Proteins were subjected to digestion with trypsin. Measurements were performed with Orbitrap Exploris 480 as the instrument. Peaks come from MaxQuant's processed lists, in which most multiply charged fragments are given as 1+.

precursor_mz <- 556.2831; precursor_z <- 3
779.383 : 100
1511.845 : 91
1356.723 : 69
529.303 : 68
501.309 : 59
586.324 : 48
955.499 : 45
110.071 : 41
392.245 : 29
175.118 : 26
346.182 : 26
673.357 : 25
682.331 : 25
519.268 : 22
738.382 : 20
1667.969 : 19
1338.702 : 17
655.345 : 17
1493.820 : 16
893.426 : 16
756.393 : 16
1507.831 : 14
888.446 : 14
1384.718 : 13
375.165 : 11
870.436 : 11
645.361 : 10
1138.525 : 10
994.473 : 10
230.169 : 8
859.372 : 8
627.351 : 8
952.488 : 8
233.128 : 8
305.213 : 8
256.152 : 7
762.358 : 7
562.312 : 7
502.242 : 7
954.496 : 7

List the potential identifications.
[TMTpro]-SHGSTNPYNMVR (very strong, 99%)

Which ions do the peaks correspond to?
{"110.071": "immonium H", "175.118": "y1+", "256.152": "b2-H2O++", "305.213": "whole tag", "375.165": "int(NPY)", "392.245": "b1+", "501.309": "a2+", "502.242": "y4-NH3+", "519.268": "y4+", "529.303": "b2+", "586.324": "b3+", "645.361": "a4+", "655.345": "b4-H2O+", "673.357": "b4+", "682.331": "y5+", "756.393": "b5-H2O+", "762.358": "y6-NH3+", "779.383": "y6+", "870.436": "b6-H2O+", "888.446": "b6+", "893.426": "y7+", "994.473": "y8+", "1138.525": "y10+"}

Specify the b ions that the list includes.
b1, b2, b3, b4 and b6.

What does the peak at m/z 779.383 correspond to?
The m/z 779.383 peak is y6+, meaning the last 6 residues (PYNMVR), charge 1+.